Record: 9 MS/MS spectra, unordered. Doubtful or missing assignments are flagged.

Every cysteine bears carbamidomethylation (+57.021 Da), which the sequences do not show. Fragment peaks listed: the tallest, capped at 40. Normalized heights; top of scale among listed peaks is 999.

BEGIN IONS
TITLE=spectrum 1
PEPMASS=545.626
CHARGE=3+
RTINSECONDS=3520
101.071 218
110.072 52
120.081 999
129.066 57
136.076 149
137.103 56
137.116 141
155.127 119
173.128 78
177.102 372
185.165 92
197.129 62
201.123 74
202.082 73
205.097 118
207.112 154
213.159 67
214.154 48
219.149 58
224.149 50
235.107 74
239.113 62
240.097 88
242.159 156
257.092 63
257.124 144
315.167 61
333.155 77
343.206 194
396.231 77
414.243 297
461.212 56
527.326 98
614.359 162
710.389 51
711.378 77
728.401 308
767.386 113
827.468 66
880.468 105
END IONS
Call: GFQQISFVNSIATSK[Label:13C(6)15N(2)] 0.99
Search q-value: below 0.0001
Peak annotations: 155.127 = y1; 242.159 = y2; 343.206 = y3; 414.243 = y4; 527.326 = y5; 614.359 = y6; 728.401 = y7; 827.468 = y8; 205.097 = b2; 333.155 = b3; 461.212 = b4; 137.116 = y1-H2O; 224.149 = y2-H2O; 396.231 = y4-H2O; 710.389 = y7-H2O; 711.378 = y7-NH3; 177.102 = a2; 173.128 = internal-IS-CO; 201.123 = internal-IS; 202.082 = internal-NS; 207.112 = internal-SF-CO; 235.107 = internal-SF; 257.124 = internal-QQ; 315.167 = internal-NSI; 101.071 = immonium Q; 120.081 = immonium F

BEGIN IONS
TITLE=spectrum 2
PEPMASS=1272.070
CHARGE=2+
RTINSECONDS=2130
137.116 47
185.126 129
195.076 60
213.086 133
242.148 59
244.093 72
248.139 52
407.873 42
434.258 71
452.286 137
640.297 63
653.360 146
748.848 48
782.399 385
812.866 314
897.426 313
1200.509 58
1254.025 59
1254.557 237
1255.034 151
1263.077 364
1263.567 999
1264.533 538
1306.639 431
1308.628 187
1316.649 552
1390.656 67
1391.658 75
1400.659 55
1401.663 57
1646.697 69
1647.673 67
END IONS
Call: QFSIQAEDER[Label:13C(6)15N(4)]ESTDDESNPLGR[Label:13C(6)15N(4)] 0.90
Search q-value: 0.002
Peak annotations: 185.126 = y1; 242.148 = y2; 452.286 = y4; 653.360 = y6; 782.399 = y7; 897.426 = y8; 812.866 = y14(2+); 1646.697 = b14; 248.139 = a2; 1263.077 = prec-H2O(2+); 1263.567 = prec-NH3(2+)

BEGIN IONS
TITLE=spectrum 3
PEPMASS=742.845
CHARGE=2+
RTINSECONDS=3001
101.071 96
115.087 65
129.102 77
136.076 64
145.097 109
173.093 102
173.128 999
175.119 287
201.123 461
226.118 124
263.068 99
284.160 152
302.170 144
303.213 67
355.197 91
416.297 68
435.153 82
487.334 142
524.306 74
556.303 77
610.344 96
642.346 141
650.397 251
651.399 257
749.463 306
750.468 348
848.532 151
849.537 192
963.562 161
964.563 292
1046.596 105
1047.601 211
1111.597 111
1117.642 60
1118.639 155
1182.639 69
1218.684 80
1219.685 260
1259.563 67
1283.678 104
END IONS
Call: not identified

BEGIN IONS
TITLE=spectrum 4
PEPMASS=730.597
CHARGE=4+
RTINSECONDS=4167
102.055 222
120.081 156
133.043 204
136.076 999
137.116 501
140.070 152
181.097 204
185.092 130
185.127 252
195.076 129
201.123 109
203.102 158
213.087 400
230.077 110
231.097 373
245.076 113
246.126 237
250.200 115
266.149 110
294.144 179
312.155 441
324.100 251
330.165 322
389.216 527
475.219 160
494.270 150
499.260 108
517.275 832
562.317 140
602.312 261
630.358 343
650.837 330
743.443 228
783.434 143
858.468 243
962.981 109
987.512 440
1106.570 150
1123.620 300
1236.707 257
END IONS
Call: ETVYCLNDDDETEVLK[Label:13C(6)15N(2)]EDIIQGFR[Label:13C(6)15N(4)] 0.99
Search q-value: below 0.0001
Peak annotations: 185.127 = y1; 389.216 = y3; 517.275 = y4; 630.358 = y5; 743.443 = y6; 858.468 = y7; 987.512 = y8; 1123.620 = y9; 562.317 = y9(2+); 1236.707 = y10; 783.434 = y13(2+); 962.981 = y16(2+); 231.097 = b2; 330.165 = b3; 213.087 = b2-H2O; 312.155 = b3-H2O; 475.219 = b4-H2O; 102.055 = a1; 203.102 = a2; 201.123 = internal-TV; 230.077 = internal-ND; 245.076 = internal-DE; 250.200 = internal-LK[Label:13C(6)15N(2)]; 324.100 = internal-YC; 494.270 = internal-LK[Label:13C(6)15N(2)]ED; 120.081 = immonium F; 133.043 = immonium C(cam); 136.076 = immonium Y

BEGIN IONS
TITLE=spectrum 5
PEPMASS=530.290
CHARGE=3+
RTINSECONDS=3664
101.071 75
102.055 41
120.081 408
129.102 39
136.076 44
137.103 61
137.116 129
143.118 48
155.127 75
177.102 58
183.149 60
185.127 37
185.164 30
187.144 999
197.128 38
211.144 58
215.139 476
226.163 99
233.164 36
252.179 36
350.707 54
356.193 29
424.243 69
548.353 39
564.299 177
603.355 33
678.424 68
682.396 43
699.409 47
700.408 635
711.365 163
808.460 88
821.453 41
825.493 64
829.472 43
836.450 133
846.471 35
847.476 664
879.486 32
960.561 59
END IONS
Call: no confident match

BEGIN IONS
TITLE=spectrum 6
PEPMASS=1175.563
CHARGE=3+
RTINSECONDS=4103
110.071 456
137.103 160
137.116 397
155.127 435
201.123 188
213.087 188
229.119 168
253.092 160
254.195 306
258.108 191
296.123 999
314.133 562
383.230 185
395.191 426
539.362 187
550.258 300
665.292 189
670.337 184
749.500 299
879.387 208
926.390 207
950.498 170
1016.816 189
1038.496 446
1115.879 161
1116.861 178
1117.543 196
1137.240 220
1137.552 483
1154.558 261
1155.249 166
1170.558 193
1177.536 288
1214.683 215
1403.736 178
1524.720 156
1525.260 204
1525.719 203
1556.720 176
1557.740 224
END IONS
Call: DPTVHDDVLELEM[Oxidation]DELNR[Label:13C(6)15N(4)]HECMAPLTALVK[Label:13C(6)15N(2)] 0.75; DPTVHDDVLELEMDELNR[Label:13C(6)15N(4)]HECM[Oxidation]APLTALVK[Label:13C(6)15N(2)] 0.10
Positional isomers that this scan does not fully resolve.
Peak annotations, assuming the first: 155.127 = y1; 254.195 = y2; 539.362 = y5; 749.500 = y7; 950.498 = y16(2+); 213.087 = b2; 314.133 = b3; 550.258 = b5; 665.292 = b6; 879.387 = b8; 137.116 = y1-H2O; 296.123 = b3-H2O; 395.191 = b4-H2O; 201.123 = internal-TV; 253.092 = internal-HD; 383.230 = internal-APLT; 110.071 = immonium H

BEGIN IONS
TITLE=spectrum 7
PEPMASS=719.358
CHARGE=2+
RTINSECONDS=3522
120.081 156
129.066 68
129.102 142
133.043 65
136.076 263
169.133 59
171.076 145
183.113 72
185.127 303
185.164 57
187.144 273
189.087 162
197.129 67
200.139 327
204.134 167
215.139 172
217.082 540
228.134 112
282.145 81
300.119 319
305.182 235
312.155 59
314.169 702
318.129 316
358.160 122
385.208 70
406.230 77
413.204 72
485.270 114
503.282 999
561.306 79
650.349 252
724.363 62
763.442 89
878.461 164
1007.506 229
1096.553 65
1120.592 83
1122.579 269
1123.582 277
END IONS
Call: none found

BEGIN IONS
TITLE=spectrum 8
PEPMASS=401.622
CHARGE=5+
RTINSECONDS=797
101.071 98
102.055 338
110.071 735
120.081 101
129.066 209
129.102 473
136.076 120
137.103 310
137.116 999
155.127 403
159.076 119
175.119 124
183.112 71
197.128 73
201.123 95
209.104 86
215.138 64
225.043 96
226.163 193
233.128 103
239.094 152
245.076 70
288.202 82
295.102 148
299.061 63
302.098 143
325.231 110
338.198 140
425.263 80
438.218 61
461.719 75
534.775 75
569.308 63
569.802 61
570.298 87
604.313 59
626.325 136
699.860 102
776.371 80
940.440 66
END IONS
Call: VEQLK[Label:13C(6)15N(2)]PYHAHK[Label:13C(6)15N(2)]EEMIK[Label:13C(6)15N(2)] 0.50
Peak annotations: 155.127 = y1; 569.802 = y9(2+); 699.860 = y11(2+); 137.116 = y1-H2O; 201.123 = a2; 101.071 = immonium Q; 102.055 = immonium E; 110.071 = immonium H; 136.076 = immonium Y

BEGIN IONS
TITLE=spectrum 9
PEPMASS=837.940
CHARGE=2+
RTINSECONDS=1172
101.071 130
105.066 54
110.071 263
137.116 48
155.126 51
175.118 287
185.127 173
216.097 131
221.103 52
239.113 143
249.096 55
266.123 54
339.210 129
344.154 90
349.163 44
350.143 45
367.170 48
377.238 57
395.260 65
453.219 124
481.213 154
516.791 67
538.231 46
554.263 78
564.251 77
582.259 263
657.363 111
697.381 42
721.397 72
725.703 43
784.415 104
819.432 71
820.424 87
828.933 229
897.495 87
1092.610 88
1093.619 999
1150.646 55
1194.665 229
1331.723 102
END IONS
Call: SQQHTPVLSSSQPLR[Label:13C(6)15N(4)] 0.99
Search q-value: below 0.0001
Peak annotations: 185.127 = y1; 395.260 = y3; 697.381 = y6; 784.415 = y7; 897.495 = y8; 1093.619 = y10; 1194.665 = y11; 1331.723 = y12; 216.097 = b2; 344.154 = b3; 481.213 = b4; 582.259 = b5; 657.363 = y12-H2O(2+); 564.251 = b5-H2O; 453.219 = a4; 554.263 = a5; 828.933 = prec-H2O(2+); 221.103 = internal-HT-H2O; 239.113 = internal-HT; 266.123 = internal-QH; 349.163 = internal-QHT-H2O; 367.170 = internal-QHT; 101.071 = immonium Q; 110.071 = immonium H

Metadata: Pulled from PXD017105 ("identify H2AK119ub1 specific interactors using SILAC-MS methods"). The sample was obtained from Homo sapiens. Sample details: strain: HEK293T; material: nuclear extract pull-down; extract: mononucleosome pull-down, in-gel digest; bait: H2AK119ub1 mononucleosome and unmodified H2A mononucleosome mixed. The sample was digested using trypsin. MS instrument: Q Exactive | fragmentation: HCD.